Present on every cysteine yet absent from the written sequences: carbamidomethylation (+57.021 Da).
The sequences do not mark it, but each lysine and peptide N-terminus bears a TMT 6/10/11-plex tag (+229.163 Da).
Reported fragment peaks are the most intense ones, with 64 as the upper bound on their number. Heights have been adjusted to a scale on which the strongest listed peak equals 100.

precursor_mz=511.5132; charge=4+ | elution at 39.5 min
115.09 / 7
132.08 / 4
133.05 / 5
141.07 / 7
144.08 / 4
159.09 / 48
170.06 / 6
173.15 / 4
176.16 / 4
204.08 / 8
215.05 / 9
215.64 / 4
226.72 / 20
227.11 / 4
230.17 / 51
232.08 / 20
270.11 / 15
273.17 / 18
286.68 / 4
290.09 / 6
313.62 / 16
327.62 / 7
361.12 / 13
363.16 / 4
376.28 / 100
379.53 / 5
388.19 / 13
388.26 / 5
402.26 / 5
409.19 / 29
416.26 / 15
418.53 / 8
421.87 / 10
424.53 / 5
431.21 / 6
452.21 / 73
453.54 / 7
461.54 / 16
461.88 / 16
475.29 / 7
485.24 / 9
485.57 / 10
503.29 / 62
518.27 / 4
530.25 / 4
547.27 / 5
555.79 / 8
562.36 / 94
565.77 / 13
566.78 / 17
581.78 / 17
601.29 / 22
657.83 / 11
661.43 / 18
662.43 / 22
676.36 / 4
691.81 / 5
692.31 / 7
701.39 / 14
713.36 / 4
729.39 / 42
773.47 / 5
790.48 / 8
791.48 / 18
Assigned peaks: 376.28 y1 | 562.36 y2 | 503.29 b2 | 230.17 intact tag | 159.09 immonium W | 729.39 b4 | 601.29 y8^2 | 232.08 internal AC | 661.43 y3 | 273.17 y2-NH3^2 | 416.26 b1 | 701.39 a4 | 565.77 y7^2 | 657.83 y9^2 | 204.08 internal AC-CO | 475.29 a2 | 388.26 a1 | 133.05 immonium C(cam) | 530.25 y6^2 | 713.36 y10-H2O^2 | 227.11 internal PE
Interpretation: WSPELAAACEVWK plus a calcium ion in place of two protons (+37.947 Da), site not determined (90%)
Neutral mass: 2042.024 Da

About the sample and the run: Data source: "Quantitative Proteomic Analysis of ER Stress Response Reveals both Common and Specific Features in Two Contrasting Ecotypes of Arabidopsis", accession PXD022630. Material from Arabidopsis thaliana was analysed. Sample details: material: whole seedlings. enzyme=trypsin. Mass spectrometer Q Exactive, fragmentation HCD.